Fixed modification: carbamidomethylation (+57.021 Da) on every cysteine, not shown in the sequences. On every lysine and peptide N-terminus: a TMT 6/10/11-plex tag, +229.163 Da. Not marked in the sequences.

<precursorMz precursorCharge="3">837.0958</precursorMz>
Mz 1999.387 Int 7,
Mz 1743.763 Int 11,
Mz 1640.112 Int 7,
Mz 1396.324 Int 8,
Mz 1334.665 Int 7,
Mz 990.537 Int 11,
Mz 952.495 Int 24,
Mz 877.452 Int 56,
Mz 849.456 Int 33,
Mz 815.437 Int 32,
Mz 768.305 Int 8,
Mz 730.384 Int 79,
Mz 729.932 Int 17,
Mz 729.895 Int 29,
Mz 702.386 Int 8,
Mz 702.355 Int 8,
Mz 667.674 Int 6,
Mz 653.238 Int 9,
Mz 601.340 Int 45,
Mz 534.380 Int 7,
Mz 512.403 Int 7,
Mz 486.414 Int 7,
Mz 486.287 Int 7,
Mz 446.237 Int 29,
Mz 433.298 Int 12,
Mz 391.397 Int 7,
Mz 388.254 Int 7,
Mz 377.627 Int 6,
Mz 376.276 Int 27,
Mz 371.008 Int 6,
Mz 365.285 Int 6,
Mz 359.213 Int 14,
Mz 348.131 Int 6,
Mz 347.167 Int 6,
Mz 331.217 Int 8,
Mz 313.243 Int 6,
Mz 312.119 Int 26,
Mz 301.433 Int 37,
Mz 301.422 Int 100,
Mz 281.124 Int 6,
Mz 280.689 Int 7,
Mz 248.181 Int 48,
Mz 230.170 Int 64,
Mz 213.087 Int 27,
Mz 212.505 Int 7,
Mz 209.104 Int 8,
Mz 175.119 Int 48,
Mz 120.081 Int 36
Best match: ELEEFINGPNNAHIQQVGDR (0.99)
Chemical formula: C105[13C]4H170N31[15N]O36 | Error: +3.8 ppm | Matched intensity: 52% | Observed mass: 2508.266 Da | Termini: one end was not made by the enzyme
Identified fragments: 730.384 -> b4; 230.170 -> whole tag; 877.452 -> b5; 175.119 -> y1; 601.340 -> b3; 120.081 -> immonium F; 849.456 -> a5; 815.437 -> y7; 446.237 -> y4; 952.495 -> y8; 359.213 -> b1; 990.537 -> b6; 331.217 -> a1; 702.355 -> y6; 209.104 -> internal-AH; 702.386 -> a4; 347.167 -> y3

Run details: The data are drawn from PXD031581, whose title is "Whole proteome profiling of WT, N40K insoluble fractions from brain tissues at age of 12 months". The specimen is from Mus musculus. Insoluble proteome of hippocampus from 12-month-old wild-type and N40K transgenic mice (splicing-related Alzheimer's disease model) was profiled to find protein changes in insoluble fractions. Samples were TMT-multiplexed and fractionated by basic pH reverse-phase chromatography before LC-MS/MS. Recorded for this sample: run type: fraction series; material: hippocampus; time: 12 months of age; extract: RIPA-insoluble fraction (8 M urea, 2% SDS); tmt mix: wild type and N40K transgenic; fraction: 35. Enzymatic digestion was performed using trypsin. Run on Q Exactive HF, fragmented with HCD.